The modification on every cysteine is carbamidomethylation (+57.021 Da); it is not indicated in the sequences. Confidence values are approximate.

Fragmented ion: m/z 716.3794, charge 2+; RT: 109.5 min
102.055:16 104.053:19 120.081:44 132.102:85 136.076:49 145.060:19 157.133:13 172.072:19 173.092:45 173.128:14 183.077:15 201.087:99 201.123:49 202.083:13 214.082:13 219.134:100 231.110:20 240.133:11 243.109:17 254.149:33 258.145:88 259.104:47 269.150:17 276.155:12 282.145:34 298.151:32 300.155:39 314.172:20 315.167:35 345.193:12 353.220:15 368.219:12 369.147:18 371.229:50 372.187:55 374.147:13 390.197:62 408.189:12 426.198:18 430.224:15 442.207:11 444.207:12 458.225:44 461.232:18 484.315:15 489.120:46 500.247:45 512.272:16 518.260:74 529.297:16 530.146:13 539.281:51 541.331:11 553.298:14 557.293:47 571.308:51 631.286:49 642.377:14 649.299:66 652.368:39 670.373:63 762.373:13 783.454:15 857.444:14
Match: EAVSGLLIMGAGGGSL (prob. 99%)
Modifications: none | Chemical formula: C61H106N16O21S | Explained intensity: 72% | Bonds covered: 12 of 15 | Measured neutral mass: 1430.744 Da
Ion assignments:
102.055  a1+
104.053  immonium M
132.102  y1+
145.060  int SG
172.072  int GGG
173.092  a2+
183.077  b2-H2O+
201.087  b2+
201.123  y2-H2O+
202.083  int GGS
219.134  y2+
243.109  int GAGG
258.145  y3-H2O+
259.104  int GGGS
276.155  y3+
282.145  b3-H2O+
300.155  b3+
315.167  y4-H2O+
371.229  int SGLL
372.187  y5-H2O+
390.197  y5+
426.198  b5-H2O+
444.207  b5+
461.232  y6+
500.247  y7-H2O+
518.260  y7+
529.297  a6+
539.281  b6-H2O+
557.293  b6+
631.286  y8-H2O+
642.377  a7+
649.299  y8+
652.368  b7-H2O+
670.373  b7+
762.373  y9+
783.454  b8+
857.444  y10-H2O+

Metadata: Source species: Homo sapiens. Experimental condition: material: cerebrospinal fluid; method: label-free nanoLC-MS/MS, Q Exactive DDA Top12. Precursors were fragmented using HCD.